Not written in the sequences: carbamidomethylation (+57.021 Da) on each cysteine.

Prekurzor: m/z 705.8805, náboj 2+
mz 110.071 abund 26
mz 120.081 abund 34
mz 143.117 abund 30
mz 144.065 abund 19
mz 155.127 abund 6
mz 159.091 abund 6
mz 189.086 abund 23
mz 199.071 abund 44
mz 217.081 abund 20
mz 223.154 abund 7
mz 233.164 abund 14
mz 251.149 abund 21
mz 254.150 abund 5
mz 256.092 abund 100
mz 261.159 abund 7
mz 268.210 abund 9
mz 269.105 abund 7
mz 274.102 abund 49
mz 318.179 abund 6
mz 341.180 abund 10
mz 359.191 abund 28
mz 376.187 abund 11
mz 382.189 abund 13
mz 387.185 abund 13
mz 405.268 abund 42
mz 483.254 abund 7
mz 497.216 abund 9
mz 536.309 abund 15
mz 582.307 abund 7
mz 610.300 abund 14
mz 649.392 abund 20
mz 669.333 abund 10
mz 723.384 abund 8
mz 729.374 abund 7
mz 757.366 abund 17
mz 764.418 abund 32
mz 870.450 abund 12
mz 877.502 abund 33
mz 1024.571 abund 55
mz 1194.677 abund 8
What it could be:
- TGDIHATRRIDR	60%
Precursor neutral mass: 1409.746 Da
Peak labels:
mz,ion
256.092,b3-H2O
1024.571,y8
274.102,b3
359.191,a4
110.071,immonium H
387.185,b4

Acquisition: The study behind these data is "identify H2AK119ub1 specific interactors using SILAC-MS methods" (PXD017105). Organism: Homo sapiens. Sample details: strain: HEK293T; material: nuclear extract pull-down; extract: mononucleosome pull-down, in-gel digest; bait: H2AK119ub1 mononucleosome and unmodified H2A mononucleosome mixed. Proteins were subjected to digestion with trypsin. Fragmentation: HCD; instrument: Q Exactive.